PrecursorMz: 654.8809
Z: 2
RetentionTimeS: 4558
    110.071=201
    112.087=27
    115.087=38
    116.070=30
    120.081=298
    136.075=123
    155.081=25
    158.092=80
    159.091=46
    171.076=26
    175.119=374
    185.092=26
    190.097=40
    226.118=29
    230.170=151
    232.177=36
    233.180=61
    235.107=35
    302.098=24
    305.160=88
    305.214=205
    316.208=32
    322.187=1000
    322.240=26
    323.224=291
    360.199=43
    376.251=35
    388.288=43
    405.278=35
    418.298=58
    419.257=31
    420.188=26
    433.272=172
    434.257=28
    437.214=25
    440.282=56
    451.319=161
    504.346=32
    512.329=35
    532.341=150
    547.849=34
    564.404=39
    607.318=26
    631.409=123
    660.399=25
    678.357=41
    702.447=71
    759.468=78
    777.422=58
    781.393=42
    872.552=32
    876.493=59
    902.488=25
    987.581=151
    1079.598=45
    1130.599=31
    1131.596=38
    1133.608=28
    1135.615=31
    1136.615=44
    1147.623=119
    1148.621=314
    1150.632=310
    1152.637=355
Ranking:
  [+304.2071]-QVVAGLN[+0.9840]FR - near certain
Monoisotopic mass: 1307.7522 Da
Cleavages seen: 8 of 8
Protein: Kininogen-1 (KNG1, P01042)
Position in protein: 188-196
Species: Homo sapiens
Precursor neutral mass: 1307.747 Da
Peak labels:
| m/z | ion |
|---|---|
| 322.187 | y2 |
| 175.119 | y1 |
| 120.081 | imm(F) |
| 305.214 | tag ion |
| 433.272 | b1 |
| 987.581 | b7 |
| 532.341 | b2 |
| 631.409 | b3 |
| 305.160 | y2-17 |
| 158.092 | y1-17 |
| 759.468 | b5 |
| 702.447 | b4 |
| 876.493 | y8 |
| 777.422 | y7 |
| 678.357 | y6 |
| 405.278 | a1 |
| 504.346 | a2 |
| 872.552 | b6 |
| 112.087 | imm(R-17) |
| 420.188 | y3-17 |
| 607.318 | y5 |
| 437.214 | y3 |

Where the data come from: Species: Homo sapiens. The peptides come from proteins digested with trypsin. Precursors were fragmented using HCD; instrument: Orbitrap Exploris 480.